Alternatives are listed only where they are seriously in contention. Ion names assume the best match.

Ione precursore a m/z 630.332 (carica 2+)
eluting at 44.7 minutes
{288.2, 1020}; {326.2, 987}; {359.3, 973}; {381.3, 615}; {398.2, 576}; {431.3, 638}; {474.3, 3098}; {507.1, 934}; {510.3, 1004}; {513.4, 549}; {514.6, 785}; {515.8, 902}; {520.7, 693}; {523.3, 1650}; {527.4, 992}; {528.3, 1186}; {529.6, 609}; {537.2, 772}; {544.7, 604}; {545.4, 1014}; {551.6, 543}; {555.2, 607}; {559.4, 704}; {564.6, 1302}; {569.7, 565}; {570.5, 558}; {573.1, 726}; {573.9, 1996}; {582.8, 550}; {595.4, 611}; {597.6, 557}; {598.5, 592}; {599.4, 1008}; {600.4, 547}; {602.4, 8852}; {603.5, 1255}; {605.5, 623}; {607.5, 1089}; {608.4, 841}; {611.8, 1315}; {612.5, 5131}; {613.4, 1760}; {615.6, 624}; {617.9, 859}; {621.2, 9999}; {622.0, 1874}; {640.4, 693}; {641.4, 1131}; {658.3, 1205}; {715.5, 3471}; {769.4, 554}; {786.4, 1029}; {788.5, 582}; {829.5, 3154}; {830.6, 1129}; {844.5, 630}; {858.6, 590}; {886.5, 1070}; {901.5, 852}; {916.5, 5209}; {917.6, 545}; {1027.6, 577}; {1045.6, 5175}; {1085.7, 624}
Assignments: 288.2 y2 +LR | 359.3 y3 +A | 474.3 y4 +D | 602.4 y5 +Q | 715.5 y6 +I | 829.5 y7 +N | 916.5 y8 +S | 1045.6 y9 +E | 523.3 y9(2+) | 573.9 y10(2+) +T | 431.3 b4 | 545.4 b5 +N | 658.3 b6 +I | 786.4 b7 +Q | 901.5 b8 +D | 1085.7 b10 +AL | 1027.6 y9-H2O | 326.2 b3-H2O | 527.4 b5-H2O | 528.3 b5-NH3 | 640.4 b6-H2O | 641.4 b6-NH3 | 769.4 b7-NH3 | 621.2 precursor-H2O(2+) | 603.5 y5 M+1 | 830.6 y7 M+1 | 917.6 y8 M+1
Match: LTESNIQDALR
Chance of being right: 99%
PTMs: none | Chemical formula: C52H90N16O20 | Bond coverage: 10 of 10 | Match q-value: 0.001 | Measured neutral mass: 1258.649 Da

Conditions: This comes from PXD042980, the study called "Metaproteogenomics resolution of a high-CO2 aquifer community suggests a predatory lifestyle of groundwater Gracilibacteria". Metaproteogenomics of a high-CO2 cold-water geyser groundwater community enriched in Gracilibacteria, sampled over a 12-day time series. Groundwater was sequentially filtered onto 0.2-µm and 0.1-µm filters; metaproteomes were measured for a time series of 0.2-µm filters, pooled size fractions and a bulk 0.1-µm filter to infer Gracilibacteria lifestyle from expressed proteins. Experimental condition: organism: groundwater microbial community; material: filtered groundwater biomass; setting: high-CO2 cold-water geyser groundwater; extract: SDS protein extract, in-gel tryptic digest. Proteolysis: trypsin. Instrument: LTQ Orbitrap Elite, CID. Fragments were measured at unit resolution, so match them within 0.5 m/z.